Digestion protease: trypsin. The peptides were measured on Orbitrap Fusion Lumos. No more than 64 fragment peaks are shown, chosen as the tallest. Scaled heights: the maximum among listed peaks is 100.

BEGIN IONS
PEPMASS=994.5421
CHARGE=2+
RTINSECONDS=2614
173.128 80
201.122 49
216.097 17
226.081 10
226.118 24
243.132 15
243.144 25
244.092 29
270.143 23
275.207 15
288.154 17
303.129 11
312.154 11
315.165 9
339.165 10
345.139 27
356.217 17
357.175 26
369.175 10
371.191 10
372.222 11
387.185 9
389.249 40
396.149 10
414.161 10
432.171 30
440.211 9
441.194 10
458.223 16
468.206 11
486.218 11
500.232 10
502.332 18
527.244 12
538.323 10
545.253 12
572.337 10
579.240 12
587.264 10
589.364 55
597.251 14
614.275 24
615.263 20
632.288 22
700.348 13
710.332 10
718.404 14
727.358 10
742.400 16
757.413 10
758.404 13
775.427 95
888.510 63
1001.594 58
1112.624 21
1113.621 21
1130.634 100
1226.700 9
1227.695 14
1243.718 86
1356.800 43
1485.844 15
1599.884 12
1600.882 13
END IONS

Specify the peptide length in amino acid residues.
Number of residues: 18.

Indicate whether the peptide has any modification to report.
No, there is none to report.

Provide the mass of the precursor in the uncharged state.
It is 1987.070 Da, since (m/z − 1.00728) × 2 gives that value.

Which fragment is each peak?
y2 +KK 275.21, y3 +N 389.25, y4 +L 502.33, y5 +S 589.36, y6 +E 718.40, y7 +G 775.43, y8 +L 888.51, y9 +L 1001.59, y10 +E 1130.63, y11 +I 1243.72, y12 +L 1356.80, y13 +E 1485.84, y14 +N 1599.88, b2 +SL 201.12, b3 +S 288.15, b6 +TNE 632.29, y3-NH3 372.22, y5-NH3 572.34, y7-H2O 757.41, y7-NH3 758.40, y10-H2O 1112.62, y11-NH3 1226.70, b3-H2O 270.14, b4-H2O 371.19, b5-NH3 486.22, b6-H2O 614.28, b6-NH3 615.26, b7-H2O 727.36, a2 173.13, int(TN) 216.10, int(NE-H2O) 226.08, int(EL) 243.13, int(NK) 243.14, int(NE) 244.09, int(STN) 303.13, int(SLN) 315.17, int(NEL-H2O) 339.17, int(TNE) 345.14, int(ELI) 356.22, int(NEL) 357.18, int(LGES) 387.19, int(STNE) 432.17, int(TNEL) 458.22, y10-H2O M+1 1113.62, y11-NH3 M+1 1227.70, y14 M+1 1600.88

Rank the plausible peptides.
SLSTNELIELLGESLNKK
Confidence in the match: 0.99
Next best: none found

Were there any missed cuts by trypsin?
1, on the C-terminal side of K17.

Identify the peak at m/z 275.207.
The ion y2 gives the peak at m/z 275.207; it corresponds to the last 2 residues (KK), charge 1+.